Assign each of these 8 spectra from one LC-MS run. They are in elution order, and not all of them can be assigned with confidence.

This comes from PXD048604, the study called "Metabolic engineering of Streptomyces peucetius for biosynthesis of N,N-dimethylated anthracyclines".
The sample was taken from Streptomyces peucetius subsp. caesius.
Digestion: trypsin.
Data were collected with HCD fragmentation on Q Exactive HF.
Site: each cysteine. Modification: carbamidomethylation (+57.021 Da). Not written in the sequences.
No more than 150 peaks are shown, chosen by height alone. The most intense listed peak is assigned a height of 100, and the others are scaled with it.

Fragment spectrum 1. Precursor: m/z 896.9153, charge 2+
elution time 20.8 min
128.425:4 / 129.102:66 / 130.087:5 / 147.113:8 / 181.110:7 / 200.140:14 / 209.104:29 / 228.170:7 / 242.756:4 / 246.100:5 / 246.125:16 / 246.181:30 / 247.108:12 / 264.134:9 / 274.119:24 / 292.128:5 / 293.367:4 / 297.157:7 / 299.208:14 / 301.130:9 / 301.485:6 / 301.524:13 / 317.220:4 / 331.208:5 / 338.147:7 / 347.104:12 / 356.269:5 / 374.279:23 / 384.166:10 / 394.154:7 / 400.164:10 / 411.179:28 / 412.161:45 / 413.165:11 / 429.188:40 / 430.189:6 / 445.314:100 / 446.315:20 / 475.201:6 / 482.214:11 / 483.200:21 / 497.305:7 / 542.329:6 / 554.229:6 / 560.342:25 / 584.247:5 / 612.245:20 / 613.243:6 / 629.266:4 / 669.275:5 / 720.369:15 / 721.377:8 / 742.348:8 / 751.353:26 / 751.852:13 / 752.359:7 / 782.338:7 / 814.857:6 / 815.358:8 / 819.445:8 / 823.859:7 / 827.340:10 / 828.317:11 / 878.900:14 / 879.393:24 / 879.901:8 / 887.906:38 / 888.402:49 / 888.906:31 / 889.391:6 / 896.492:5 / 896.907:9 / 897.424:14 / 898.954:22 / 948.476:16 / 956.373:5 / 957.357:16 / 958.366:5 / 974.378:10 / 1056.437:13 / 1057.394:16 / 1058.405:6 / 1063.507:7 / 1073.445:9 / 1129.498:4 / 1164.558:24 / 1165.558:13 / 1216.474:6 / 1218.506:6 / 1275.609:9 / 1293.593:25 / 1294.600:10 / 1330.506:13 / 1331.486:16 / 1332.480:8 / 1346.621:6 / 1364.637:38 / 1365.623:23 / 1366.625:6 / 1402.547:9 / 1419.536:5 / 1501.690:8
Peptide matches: no reliable match
Neutral mass: 1791.816 Da

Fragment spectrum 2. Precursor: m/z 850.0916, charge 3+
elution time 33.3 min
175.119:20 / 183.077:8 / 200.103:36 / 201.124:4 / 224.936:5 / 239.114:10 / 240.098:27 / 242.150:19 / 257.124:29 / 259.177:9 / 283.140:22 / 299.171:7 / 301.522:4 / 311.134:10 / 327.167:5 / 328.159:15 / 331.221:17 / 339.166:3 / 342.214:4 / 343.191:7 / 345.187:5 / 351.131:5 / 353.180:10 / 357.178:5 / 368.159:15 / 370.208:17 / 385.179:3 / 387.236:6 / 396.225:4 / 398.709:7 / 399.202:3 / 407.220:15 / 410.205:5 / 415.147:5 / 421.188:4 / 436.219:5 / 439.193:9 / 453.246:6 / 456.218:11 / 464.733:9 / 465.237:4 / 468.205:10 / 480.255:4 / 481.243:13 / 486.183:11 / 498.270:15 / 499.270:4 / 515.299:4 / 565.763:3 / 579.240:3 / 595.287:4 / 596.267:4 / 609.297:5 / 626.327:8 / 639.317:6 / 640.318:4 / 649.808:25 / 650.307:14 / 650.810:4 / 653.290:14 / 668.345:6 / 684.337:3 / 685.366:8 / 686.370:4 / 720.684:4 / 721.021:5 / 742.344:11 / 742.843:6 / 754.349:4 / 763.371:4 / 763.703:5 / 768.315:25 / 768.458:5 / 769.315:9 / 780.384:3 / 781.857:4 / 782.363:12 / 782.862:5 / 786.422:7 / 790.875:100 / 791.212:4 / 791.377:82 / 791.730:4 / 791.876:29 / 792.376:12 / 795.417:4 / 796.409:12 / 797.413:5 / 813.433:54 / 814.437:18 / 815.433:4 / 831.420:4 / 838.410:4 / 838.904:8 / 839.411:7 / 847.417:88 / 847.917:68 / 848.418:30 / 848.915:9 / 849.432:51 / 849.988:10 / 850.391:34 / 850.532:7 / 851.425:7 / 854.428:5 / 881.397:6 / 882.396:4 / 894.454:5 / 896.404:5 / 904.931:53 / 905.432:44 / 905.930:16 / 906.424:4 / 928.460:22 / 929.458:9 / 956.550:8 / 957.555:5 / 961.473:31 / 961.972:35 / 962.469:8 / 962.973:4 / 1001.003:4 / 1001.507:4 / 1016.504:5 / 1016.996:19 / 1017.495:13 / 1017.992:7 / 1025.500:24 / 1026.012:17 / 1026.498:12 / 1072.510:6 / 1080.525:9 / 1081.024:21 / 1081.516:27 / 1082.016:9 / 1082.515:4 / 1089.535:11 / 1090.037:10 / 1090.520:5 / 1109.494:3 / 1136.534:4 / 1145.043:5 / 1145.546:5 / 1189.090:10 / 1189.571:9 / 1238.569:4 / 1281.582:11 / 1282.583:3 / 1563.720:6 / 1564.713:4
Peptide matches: unknown
Neutral mass: 2547.253 Da

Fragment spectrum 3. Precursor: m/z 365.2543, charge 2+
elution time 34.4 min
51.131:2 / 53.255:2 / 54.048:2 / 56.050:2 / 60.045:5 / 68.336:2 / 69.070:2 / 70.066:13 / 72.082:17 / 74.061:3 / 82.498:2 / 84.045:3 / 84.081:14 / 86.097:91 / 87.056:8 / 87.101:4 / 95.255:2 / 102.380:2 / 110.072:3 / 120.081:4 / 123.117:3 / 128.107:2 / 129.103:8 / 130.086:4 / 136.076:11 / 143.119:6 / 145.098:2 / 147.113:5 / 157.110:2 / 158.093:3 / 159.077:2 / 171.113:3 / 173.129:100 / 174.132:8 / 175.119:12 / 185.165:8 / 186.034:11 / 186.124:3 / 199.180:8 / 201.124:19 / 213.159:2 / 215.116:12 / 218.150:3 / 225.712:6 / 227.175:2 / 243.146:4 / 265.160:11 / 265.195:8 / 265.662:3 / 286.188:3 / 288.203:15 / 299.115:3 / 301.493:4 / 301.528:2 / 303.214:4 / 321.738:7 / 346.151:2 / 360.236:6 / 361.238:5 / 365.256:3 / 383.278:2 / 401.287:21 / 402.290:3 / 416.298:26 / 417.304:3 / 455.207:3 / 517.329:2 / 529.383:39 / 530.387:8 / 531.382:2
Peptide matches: none found
Neutral mass: 728.494 Da

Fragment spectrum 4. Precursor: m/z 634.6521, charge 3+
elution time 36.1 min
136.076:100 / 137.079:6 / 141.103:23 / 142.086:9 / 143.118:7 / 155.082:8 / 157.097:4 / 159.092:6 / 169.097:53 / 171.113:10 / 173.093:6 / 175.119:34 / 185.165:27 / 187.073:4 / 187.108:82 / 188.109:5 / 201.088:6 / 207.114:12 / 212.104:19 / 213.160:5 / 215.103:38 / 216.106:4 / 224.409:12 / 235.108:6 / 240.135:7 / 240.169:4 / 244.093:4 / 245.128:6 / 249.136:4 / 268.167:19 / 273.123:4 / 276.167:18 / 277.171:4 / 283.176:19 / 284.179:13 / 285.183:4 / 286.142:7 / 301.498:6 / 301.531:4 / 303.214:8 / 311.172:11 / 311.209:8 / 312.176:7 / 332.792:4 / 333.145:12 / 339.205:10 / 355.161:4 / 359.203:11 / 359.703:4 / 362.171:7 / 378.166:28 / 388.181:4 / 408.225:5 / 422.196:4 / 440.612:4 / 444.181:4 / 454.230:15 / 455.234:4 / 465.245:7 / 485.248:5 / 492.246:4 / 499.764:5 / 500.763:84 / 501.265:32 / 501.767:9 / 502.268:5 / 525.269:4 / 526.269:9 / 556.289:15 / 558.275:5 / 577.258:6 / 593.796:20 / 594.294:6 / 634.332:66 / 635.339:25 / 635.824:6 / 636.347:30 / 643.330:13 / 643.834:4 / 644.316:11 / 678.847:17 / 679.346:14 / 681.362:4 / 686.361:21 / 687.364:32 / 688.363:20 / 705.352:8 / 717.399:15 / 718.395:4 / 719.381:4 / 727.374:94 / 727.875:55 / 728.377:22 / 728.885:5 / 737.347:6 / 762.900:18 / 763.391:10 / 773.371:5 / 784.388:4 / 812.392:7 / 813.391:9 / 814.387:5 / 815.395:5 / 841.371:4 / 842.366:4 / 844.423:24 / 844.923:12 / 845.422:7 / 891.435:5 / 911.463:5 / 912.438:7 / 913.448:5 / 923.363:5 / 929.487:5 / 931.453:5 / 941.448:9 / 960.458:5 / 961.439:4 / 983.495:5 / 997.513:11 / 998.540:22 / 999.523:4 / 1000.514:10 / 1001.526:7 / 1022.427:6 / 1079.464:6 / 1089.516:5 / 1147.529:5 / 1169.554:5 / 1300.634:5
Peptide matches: none found
Neutral mass: 1900.934 Da

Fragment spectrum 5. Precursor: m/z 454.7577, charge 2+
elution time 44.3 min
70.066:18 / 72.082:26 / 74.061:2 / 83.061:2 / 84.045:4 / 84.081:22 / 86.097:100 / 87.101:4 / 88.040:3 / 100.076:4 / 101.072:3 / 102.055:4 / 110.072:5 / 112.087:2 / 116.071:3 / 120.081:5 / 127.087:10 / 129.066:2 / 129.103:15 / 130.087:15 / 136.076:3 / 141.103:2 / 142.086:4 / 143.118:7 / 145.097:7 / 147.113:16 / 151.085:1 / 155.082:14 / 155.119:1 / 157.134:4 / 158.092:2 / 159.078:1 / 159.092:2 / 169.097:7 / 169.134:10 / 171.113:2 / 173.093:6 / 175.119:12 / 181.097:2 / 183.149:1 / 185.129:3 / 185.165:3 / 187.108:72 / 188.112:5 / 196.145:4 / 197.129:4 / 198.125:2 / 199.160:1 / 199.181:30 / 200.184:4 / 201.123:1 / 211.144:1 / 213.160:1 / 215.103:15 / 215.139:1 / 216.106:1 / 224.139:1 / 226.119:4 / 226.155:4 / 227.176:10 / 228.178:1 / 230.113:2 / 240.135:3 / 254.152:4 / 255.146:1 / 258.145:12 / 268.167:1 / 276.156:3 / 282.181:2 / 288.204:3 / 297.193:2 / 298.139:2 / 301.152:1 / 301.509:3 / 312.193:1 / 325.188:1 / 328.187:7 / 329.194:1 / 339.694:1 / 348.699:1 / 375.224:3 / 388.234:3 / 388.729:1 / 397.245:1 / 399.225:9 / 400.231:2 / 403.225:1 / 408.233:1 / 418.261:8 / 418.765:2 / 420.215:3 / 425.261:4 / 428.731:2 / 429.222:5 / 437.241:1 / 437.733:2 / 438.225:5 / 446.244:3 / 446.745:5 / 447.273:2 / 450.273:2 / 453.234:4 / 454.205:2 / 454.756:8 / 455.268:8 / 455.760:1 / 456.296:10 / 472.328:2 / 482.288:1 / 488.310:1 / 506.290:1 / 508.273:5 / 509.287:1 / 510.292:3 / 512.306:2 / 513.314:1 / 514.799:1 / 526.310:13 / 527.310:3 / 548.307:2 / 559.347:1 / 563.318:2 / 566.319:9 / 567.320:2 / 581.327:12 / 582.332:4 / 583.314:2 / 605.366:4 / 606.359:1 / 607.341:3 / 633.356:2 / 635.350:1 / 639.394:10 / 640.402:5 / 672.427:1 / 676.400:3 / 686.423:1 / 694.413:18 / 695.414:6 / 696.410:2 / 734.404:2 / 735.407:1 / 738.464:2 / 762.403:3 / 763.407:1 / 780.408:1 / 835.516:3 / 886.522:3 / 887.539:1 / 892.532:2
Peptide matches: not identified
Neutral mass: 907.501 Da

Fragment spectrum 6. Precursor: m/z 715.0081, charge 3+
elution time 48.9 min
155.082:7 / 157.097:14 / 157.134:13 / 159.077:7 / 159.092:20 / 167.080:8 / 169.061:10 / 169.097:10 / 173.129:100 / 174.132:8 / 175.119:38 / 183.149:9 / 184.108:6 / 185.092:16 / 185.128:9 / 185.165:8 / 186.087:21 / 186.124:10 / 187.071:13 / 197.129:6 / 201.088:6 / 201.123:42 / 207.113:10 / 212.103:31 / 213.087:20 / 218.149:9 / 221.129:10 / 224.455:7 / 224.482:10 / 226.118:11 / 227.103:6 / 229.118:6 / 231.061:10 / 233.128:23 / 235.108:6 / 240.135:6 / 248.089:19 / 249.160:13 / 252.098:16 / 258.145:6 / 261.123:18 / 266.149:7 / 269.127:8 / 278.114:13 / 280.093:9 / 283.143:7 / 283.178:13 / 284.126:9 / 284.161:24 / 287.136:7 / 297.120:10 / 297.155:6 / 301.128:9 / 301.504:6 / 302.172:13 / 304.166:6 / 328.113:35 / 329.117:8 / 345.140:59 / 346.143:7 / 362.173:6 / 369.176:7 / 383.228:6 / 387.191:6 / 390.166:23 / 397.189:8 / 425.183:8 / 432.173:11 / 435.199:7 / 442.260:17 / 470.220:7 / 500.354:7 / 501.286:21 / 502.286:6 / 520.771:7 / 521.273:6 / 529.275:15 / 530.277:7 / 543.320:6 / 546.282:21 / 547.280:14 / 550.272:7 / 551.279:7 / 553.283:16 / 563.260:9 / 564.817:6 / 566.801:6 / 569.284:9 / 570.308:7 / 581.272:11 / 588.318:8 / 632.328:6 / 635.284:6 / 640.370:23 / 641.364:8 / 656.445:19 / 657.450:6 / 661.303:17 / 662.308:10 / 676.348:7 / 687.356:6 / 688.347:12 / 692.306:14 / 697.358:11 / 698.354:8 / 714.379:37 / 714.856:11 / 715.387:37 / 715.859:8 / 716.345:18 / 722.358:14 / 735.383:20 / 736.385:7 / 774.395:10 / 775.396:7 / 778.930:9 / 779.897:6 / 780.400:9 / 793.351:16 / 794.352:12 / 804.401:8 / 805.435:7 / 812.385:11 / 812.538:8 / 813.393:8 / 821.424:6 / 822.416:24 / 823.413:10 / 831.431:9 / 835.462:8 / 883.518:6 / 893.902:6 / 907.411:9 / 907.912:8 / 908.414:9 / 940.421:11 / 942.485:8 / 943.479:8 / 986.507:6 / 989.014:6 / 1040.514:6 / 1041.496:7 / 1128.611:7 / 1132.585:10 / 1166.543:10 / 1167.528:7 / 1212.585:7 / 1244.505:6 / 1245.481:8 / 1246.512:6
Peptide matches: unidentified
Neutral mass: 2142.002 Da

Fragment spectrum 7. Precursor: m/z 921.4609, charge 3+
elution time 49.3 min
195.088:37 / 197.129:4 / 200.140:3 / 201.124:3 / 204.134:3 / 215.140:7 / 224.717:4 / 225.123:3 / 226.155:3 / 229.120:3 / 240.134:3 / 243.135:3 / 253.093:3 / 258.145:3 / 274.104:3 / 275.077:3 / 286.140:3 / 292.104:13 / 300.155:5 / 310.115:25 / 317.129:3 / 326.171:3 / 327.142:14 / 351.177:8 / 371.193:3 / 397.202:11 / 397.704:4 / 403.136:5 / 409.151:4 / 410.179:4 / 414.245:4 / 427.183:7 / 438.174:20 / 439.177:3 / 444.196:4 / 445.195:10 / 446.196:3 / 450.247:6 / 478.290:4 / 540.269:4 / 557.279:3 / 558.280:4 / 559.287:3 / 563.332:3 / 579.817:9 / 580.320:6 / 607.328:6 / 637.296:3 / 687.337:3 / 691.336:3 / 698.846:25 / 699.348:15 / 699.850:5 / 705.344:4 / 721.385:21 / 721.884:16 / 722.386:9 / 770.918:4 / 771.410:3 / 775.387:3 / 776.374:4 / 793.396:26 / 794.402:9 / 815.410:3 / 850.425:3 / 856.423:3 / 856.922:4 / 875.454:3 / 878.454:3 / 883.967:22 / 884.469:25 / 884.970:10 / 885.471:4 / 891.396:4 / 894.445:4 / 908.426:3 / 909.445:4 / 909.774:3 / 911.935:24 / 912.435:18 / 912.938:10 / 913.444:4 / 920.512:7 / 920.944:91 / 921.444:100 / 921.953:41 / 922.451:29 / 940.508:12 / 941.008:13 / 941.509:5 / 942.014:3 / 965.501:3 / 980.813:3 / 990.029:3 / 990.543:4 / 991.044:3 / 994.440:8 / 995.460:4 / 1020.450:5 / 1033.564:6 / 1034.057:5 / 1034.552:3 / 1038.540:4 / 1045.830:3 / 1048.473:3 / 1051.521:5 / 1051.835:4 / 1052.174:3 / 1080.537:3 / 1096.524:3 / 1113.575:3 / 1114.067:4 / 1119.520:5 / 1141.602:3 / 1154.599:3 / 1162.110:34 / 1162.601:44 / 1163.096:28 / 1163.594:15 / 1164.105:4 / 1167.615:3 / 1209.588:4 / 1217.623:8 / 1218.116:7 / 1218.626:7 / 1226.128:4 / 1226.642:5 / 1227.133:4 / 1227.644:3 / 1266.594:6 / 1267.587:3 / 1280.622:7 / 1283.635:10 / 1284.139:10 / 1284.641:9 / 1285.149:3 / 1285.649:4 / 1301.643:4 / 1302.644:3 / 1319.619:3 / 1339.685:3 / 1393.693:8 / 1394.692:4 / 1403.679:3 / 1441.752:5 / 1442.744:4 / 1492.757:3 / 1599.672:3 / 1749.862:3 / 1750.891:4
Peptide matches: none found
Neutral mass: 2761.361 Da

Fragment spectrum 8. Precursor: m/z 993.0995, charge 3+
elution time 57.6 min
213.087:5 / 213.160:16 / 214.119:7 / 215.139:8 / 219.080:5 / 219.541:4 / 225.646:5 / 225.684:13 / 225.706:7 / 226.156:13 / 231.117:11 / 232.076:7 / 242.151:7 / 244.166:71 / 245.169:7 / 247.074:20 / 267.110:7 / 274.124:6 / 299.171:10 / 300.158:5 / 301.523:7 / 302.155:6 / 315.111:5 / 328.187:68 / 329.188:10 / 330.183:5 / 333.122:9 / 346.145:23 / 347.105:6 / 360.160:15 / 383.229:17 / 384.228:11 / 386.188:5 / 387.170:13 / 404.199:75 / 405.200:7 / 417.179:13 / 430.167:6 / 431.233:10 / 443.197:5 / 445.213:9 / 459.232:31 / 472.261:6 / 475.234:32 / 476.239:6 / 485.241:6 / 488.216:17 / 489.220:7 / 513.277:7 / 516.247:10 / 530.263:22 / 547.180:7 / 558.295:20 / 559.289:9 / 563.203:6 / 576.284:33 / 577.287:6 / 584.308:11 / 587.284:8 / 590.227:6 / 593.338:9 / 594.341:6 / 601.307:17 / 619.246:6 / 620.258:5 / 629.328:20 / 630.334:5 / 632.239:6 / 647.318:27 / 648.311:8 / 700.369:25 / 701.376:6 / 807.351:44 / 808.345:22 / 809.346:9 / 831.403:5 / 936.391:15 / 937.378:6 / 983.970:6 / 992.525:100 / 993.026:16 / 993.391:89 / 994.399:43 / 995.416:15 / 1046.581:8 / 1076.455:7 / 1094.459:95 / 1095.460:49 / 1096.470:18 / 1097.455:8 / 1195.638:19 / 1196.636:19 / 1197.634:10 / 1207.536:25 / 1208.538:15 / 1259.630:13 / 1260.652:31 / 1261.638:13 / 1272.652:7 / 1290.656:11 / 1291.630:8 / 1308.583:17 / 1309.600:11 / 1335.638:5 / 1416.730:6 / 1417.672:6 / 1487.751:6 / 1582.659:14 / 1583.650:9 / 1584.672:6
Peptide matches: no reliable match
Neutral mass: 2976.277 Da